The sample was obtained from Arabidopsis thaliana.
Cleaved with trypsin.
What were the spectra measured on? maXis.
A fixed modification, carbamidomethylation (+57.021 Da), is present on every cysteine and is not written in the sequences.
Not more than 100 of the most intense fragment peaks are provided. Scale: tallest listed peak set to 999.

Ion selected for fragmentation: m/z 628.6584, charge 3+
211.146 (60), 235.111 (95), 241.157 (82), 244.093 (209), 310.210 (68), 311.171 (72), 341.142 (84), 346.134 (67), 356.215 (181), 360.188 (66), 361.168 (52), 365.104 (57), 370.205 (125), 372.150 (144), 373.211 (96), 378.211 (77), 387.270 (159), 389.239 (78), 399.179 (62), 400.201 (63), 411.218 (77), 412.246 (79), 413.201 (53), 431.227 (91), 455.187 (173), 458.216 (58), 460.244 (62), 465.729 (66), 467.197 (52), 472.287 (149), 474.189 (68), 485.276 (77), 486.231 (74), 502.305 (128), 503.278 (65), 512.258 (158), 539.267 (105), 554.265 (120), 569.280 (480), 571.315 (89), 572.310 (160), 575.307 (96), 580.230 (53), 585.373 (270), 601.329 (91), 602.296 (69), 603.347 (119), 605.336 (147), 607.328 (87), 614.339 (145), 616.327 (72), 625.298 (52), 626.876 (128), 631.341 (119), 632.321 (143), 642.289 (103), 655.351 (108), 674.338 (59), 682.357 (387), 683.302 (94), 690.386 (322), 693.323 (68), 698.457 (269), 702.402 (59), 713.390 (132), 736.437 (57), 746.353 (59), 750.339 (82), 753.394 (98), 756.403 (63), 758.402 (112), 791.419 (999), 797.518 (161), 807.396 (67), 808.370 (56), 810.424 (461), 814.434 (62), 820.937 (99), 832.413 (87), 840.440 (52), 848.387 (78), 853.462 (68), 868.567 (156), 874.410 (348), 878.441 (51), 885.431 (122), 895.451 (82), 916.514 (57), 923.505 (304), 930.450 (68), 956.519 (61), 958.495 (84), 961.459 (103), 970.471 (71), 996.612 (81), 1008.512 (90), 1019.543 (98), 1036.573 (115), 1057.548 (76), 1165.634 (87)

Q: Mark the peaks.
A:
  512.258 y4
  569.280 y5 +G
  682.357 y6 +L
  810.424 y7 +Q
  923.505 y8 +L
  1036.573 y9 +L
  1165.634 y10 +E
  713.390 y12²⁺ +FL
  820.937 y14²⁺ +QS
  244.093 b2 +DQ
  372.150 b3 +Q
  848.387 b7
  961.459 b8 +L
  1019.543 y9-NH3
  631.341 y11-NH3²⁺
  356.215 int LEL

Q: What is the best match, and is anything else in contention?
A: DQQSFLELLQLGEAHR, probability 0.99